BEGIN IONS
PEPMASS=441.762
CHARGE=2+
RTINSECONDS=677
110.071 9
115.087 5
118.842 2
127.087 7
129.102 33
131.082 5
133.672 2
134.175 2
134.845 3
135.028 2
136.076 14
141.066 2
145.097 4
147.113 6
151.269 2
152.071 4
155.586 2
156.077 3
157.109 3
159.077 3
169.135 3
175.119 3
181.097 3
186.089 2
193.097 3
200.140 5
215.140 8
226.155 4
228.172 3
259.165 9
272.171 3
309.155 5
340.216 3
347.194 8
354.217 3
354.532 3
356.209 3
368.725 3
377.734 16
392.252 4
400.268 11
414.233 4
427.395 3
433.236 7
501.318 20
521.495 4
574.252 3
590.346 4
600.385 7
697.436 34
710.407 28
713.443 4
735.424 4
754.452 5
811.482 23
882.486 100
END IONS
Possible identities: {"AGGPVTPRK": 0.99}
Modified residues: none
Chemical formula: C38H67N13O11
Calculated monoisotopic mass: 881.5083 Da
Explained intensity: 34%
Cleavages seen: 7 of 8
Species: Homo sapiens
Precursor neutral mass: 881.509 Da
Stretches of unproven order: P7-R8
Peak assignments: 129.10: y1-18, 147.11: y1, 186.09: b3, 340.22: y6-18(2+), 368.73: y7-18(2+), 377.73: y7(2+), 400.27: y3, 501.32: y4, 600.39: y5, 697.44: y6, 811.48: y8

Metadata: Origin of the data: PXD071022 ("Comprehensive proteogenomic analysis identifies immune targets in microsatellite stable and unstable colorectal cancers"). Species: Homo sapiens. Sample conditions: material: primary tumor tissue (colon); clinical group: colorectal adenocarcinoma; extract: HLA class I peptides (W6/32 immunoprecipitation). Peptides analyzed as is, no protease digest. Source instrument: Orbitrap Ascend.